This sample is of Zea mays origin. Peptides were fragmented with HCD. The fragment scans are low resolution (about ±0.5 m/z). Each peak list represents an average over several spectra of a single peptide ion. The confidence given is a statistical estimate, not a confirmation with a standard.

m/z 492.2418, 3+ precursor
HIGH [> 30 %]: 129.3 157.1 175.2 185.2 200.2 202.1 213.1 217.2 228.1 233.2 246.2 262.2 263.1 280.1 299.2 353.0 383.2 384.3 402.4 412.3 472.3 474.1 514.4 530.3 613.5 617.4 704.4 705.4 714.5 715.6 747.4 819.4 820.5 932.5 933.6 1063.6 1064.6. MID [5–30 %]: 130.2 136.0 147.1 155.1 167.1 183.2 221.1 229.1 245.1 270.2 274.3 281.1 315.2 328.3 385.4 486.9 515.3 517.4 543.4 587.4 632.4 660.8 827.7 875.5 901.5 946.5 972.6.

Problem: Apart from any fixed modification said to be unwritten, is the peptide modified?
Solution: None.

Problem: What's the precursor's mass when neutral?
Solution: It is 1473.704 Da, since (m/z − 1.00728) × 3 gives that value.

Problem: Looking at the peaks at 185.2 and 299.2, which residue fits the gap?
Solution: The gap comes to 114.0. The residue that fits is asparagine (N), residue mass 114.0.

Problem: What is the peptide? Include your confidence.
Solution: PSNIMLDSSFHAR 99%

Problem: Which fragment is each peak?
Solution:
157.1,a2+
167.1,b2-H2O+
175.2,y1+
185.2,b2+
246.2,y2+
299.2,b3+
353.0,y6++
383.2,y3+
412.3,b4+
530.3,y4+
543.4,b5+
617.4,y5+
704.4,y6+
705.4,y6+ iso1
819.4,y7+
820.5,y7+ iso1
932.5,y8+
933.6,y8+ iso1
1063.6,y9+
1064.6,y9+ iso1

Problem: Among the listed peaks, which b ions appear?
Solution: b2, b3, b4 and b5.